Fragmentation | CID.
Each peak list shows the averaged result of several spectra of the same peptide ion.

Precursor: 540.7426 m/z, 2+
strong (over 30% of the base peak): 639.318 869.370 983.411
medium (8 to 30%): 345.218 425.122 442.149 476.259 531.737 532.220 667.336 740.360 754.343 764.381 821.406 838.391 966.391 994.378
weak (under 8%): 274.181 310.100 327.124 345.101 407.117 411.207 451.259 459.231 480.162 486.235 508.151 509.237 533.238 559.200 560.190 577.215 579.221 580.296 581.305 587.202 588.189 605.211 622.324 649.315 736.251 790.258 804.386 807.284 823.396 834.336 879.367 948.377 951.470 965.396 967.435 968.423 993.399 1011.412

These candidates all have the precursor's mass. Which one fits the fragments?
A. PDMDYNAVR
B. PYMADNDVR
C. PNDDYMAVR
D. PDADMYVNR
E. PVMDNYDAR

Candidate C, PNDDYMAVR. For the b and y ions, the match counts are 6 for A, 3 for B, 12 for C, 1 for D and 1 for E.

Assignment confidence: 99%
Identified fragments: y8 (983.411), y7 (869.370), y5 (639.318), y6 (754.343), y4 (476.259), y8-NH3 (966.391), prec-NH3²⁺ (532.220), b4-NH3 (425.122), y3 (345.218), b4 (442.149), prec-H2O²⁺ (531.737), b3 (327.124), b5-NH3 (588.189), y8-H2O (965.396), a5 (577.215), y2 (274.181), b3-NH3 (310.100), b7 (807.284), int. NDDY (508.151), b5 (605.211), b7-NH3 (790.258), b6 (736.251), int. NDD (345.101), b5-H2O (587.202), y4-NH3 (459.231)